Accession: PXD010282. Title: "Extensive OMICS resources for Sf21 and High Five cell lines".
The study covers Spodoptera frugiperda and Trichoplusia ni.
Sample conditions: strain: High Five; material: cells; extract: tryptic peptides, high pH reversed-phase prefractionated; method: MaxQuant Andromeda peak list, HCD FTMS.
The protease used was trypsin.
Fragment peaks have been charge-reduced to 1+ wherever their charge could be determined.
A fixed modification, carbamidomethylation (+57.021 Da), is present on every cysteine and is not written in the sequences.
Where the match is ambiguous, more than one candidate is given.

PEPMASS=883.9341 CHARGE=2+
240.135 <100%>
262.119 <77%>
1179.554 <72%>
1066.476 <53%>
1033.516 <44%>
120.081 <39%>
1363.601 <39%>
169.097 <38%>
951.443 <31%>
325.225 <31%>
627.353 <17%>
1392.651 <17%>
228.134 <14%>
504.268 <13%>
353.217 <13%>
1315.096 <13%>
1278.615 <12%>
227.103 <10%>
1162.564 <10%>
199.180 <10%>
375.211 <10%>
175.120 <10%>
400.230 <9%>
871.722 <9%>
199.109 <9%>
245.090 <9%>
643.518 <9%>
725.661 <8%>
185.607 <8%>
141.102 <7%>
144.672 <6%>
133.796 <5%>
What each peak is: {"y_4+": 504.268, "y_8+": 951.443, "y_9+ +D": 1066.476, "y_10+ +L": 1179.554, "y_11+ +V": 1278.615, "b_2+ +FN": 262.119, "b_12+": 1392.651, "b_2-NH3+": 245.090, "int(NL)": 228.134, "Imm-F": 120.081}
Best hit: FNLNVLDSCSIEVEK (99%)
Mods: only the fixed ones; Calculated monoisotopic mass: 1765.8557 Da; Error: -1.1 ppm; Matched intensity: 45%; Cleavages seen: 7 of 14; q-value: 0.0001; Species: Trichoplusia ni; Measured neutral mass: 1765.854 Da; Order not fixed by the main ion series: F1-N2, L3-N4, S8-I11, V13-K15